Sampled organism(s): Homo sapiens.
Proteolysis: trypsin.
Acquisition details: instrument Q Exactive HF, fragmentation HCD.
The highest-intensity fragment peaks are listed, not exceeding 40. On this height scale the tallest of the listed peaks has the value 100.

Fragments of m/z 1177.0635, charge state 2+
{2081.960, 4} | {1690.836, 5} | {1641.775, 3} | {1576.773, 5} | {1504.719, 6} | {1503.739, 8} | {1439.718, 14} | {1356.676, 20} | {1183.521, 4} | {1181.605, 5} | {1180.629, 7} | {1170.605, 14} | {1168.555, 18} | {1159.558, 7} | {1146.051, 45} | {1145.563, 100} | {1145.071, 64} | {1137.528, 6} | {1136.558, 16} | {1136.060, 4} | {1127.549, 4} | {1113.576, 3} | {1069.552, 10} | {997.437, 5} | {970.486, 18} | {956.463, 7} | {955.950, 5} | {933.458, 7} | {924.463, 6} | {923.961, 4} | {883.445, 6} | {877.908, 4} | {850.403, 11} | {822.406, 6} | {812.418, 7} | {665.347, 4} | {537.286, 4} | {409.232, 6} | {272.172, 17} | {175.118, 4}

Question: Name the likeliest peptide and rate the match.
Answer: AIEEGVNHM[Oxidation]WTVSAFQQHPR (confidence 99%)

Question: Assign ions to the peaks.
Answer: {"y1": 175.12, "y2": 272.17, "y3": 409.23, "y4": 537.29, "y5": 665.35, "y6": 812.42, "y7": 883.45, "y8": 970.49, "y9": 1069.55, "y10": 1170.61, "y11": 1356.68, "y12": 1503.74, "y14++": 877.91, "y16++": 955.95, "b8": 850.40, "b9": 997.44, "b10": 1183.52, "b18": 2081.96, "y12-CH4SO": 1439.72, "y13-CH4SO": 1576.77, "y16-CH4SO++": 923.96, "a8": 822.41, "p-NH3++": 1168.56, "y16-CH4SO++ isotope": 924.46}

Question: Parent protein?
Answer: Glucosamine-6-phosphate deaminase 1 (GNPDA1, P46926), residues 215 to 234; it is shared, with other genes numbering 1.